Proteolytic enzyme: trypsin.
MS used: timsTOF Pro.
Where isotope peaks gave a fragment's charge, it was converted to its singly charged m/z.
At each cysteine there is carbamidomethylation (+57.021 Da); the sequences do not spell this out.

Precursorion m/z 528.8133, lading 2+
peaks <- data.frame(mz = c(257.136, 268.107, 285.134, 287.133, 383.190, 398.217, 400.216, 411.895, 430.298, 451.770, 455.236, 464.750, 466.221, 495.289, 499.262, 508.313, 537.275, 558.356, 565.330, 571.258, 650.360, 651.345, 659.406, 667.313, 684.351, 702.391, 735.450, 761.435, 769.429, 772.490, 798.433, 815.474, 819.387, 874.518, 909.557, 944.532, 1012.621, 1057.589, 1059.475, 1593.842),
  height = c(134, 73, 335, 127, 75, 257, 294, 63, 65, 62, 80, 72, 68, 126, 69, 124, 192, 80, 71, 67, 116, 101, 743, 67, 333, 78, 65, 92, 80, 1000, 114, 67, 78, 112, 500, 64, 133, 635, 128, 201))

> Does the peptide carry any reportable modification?
No.

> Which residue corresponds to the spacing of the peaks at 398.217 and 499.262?
The observed gap, 101.045, agrees with the residue mass of threonine (T), 101.048.

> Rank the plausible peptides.
#1 FHITQGLLK	very strong, 99%

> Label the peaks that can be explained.
a2	257.14
b2	285.13
internal TQG	287.13
b3	398.22
internal ITQG	400.22
y4	430.30
b4	499.26
y5	558.36
y6	659.41
b6-NH3	667.31
b6	684.35
y7	772.49
y8	909.56

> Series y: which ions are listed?
y4, y5, y6, y7 and y8.

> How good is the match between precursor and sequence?
Compared with the calculated m/z (528.8137), the error amounts to -0.7 ppm.

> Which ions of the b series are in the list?
b2, b3, b4 and b6.

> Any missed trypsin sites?
No, none.